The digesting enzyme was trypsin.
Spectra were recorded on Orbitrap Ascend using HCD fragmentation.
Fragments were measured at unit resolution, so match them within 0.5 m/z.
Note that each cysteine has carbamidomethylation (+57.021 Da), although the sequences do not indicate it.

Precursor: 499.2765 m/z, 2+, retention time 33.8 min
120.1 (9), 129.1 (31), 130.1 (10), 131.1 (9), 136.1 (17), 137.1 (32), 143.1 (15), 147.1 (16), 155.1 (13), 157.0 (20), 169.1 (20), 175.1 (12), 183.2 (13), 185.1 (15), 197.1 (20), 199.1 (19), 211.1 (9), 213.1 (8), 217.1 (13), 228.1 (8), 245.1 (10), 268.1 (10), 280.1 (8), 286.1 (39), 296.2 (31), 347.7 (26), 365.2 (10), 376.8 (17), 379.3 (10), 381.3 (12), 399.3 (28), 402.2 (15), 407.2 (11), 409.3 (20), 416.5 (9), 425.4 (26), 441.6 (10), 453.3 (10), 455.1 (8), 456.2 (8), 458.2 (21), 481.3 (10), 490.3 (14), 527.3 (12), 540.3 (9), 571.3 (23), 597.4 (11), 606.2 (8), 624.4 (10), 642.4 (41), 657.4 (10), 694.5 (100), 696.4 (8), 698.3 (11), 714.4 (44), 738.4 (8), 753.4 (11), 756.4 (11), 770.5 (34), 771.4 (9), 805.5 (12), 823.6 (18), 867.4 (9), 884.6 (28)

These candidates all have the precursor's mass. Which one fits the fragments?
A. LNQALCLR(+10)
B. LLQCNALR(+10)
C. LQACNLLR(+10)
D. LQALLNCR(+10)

Best fit: A
Number of matched b and y ions: 9 for A, 3 for B, 3 for C and 3 for D.

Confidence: 99%
Assignments: y1 185.1 | b2-NH3 211.1 | b2 228.1 | y2-H2O 280.1 | y4^2+ 286.1 | b4-H2O 409.3 | y3 458.2 | parent-H2O^2+ 490.3 | b5 540.3 | y4 571.3 | y5 642.4 | y6-NH3 753.4 | y6 770.5 | y6 iso1 771.4 | y7-NH3 867.4 | y7 884.6